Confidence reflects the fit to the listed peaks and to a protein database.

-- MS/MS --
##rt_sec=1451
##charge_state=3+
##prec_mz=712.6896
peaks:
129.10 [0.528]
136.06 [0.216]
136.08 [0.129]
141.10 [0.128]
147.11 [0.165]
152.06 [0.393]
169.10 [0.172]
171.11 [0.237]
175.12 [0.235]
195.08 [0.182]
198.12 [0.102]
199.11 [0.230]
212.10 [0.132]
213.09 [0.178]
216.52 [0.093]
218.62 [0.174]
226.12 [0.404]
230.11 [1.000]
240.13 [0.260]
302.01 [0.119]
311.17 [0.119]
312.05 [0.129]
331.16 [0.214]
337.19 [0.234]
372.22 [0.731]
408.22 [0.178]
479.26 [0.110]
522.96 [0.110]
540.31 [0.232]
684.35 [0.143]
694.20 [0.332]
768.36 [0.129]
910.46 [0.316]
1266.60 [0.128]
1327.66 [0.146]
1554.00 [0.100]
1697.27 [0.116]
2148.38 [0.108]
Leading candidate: TQTPPAAAASSDKPEGSPAPQK (0.90)
Formula: C90H146N26O34; Mass error: -1.2 ppm; Intensity explained: 53%; Backbone bonds with an ion: 7 of 21; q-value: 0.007; Neutral mass: 2135.047 Da; Order taken from the database: T1-Q2, P4-A9, S10-K13, P14-S17, P18-A19, P20-Q21
Annotation: 129.10 (y1-H2O), 147.11 (y1), 212.10 (b2-H2O), 213.09 (b2-NH3), 230.11 (b2), 240.13 (PAA internal), 311.17 (PAAA internal), 331.16 (b3), 337.19 (PPAA internal), 372.22 (y3), 408.22 (PPAAA internal), 479.26 (PPAAAA internal), 540.31 (y5), 910.46 (y9), 1327.66 (y13)

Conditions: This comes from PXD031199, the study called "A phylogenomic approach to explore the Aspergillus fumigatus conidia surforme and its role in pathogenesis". Trypsin shaving of 1e9 conidia for 5 min at 37 C, filtered, acidified, dried; nanoLC (C18, 90 min gradient) on Q Exactive HF, Top15 DDA, positive mode. The enzyme used for digestion was trypsin. The experiment used Q Exactive HF as its mass spectrometer.